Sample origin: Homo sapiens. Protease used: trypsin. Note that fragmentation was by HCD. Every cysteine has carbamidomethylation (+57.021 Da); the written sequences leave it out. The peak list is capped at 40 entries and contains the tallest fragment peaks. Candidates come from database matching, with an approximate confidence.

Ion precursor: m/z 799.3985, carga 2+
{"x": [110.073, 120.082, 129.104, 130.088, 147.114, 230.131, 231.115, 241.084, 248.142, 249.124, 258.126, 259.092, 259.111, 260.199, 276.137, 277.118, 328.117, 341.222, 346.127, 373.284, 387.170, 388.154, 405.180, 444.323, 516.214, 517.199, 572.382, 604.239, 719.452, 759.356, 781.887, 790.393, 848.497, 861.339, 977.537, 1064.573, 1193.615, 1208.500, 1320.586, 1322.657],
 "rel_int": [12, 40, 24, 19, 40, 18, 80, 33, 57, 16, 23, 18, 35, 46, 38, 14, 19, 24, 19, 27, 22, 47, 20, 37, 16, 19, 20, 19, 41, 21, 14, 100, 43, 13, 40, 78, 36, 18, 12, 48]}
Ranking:
  QFEESEEFQALLK - 99%
PTMs: none; Elemental formula: C72H108N16O25; Intensity explained: 80%; Species: Homo sapiens; Precursor neutral mass: 1596.782 Da; Stretches of unproven order: Q1-F2
Fragment assignments: 147.114 = y1; 260.199 = y2; 373.284 = y3; 444.323 = y4; 572.382 = y5; 719.452 = y6; 848.497 = y7; 977.537 = y8; 1064.573 = y9; 1193.615 = y10; 1322.657 = y11; 276.137 = b2; 405.180 = b3; 129.104 = y1-H2O; 130.088 = y1-NH3; 258.126 = b2-H2O; 259.111 = b2-NH3; 387.170 = b3-H2O; 388.154 = b3-NH3; 516.214 = b4-H2O; 517.199 = b4-NH3; 861.339 = b7-H2O; 1320.586 = b11-H2O; 248.142 = a2; 790.393 = precursor-H2O(2+); 249.124 = internal-FE-CO; 277.118 = internal-FE; 328.117 = internal-EES-H2O; 346.127 = internal-EES; 120.082 = Imm-F